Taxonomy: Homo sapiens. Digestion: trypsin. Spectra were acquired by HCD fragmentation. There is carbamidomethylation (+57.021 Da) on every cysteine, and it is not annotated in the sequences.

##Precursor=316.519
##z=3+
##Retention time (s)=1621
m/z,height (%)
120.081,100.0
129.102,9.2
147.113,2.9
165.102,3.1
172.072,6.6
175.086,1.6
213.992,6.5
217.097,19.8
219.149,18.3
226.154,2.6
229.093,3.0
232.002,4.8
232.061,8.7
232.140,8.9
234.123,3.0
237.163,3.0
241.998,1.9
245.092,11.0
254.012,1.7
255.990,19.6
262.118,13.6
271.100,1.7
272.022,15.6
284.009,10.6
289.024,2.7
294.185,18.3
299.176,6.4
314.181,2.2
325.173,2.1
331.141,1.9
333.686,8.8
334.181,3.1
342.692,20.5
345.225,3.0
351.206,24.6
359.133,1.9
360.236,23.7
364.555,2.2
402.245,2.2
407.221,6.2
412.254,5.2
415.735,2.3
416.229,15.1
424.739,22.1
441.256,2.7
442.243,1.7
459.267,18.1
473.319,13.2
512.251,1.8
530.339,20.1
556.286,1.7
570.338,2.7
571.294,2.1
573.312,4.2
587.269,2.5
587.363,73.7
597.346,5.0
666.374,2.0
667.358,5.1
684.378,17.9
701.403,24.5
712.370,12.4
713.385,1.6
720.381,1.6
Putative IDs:
  VFNGGLGRK, 99%
Elemental formula: C42H70N14O11
Theoretical neutral mass: 946.5348 Da
Intensity explained: 65%
Backbone bonds with an ion: 7 of 8
Protein: Signal-transducing adaptor protein 2 (STAP2, Q9UGK3)
Protein positions: 361-369
Order not fixed by the main ion series: G7-R8
Peak annotations:
120.081 → Imm-F
129.102 → y1-H2O
147.113 → y1
172.072 → int(NG)
219.149 → a2
229.093 → int(NGG)
234.123 → int(FN-CO)
237.163 → y4^2+
262.118 → int(FN)
294.185 → y6^2+
342.692 → y7-NH3^2+
351.206 → y7^2+
360.236 → y3
416.229 → y8-NH3^2+
424.739 → y8^2+
473.319 → y4
530.339 → y5
570.338 → y6-NH3
587.363 → y6
684.378 → y7-NH3
701.403 → y7